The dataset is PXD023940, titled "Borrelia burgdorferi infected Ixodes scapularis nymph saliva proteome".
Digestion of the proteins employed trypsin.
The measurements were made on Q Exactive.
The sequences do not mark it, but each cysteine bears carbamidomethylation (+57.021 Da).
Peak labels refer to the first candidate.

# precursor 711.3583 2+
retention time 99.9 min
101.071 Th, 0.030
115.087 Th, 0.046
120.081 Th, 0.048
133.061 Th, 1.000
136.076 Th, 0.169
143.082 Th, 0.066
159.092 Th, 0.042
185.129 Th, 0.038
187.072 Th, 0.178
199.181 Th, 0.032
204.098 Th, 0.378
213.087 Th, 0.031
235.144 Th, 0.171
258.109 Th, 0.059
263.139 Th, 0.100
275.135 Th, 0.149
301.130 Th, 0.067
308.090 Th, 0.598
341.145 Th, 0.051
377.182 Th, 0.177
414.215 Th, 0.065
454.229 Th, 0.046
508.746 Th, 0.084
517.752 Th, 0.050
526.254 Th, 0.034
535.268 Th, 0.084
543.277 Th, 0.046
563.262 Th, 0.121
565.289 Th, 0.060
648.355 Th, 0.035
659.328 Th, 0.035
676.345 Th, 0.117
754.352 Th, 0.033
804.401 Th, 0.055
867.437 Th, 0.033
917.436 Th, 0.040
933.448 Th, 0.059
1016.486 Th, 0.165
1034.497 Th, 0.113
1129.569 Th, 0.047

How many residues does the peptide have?
12 residues in total.

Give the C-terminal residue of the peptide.
N, asparagine.

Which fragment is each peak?
133.061 (y1 +N); 204.098 (y2 +A); 275.135 (y3 +A); 263.139 (b2 +YV); 933.448 (b7); 1034.497 (b8 +T); 187.072 (y2-NH3); 258.109 (y3-NH3); 1016.486 (b8-H2O); 1129.569 (b9-H2O); 235.144 (a2); 115.087 (internal-AA-CO); 143.082 (internal-AA); 185.129 (internal-IA); 101.071 (immonium Q); 136.076 (immonium Y); 159.092 (immonium W)

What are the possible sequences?
YVDWIQQTIAAN (very strong)

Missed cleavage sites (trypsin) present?
Zero missed sites.

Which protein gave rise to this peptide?
trypsin (LOC100339859, A0A5F9D5Z3, Oryctolagus cuniculus), residues 246 to 257.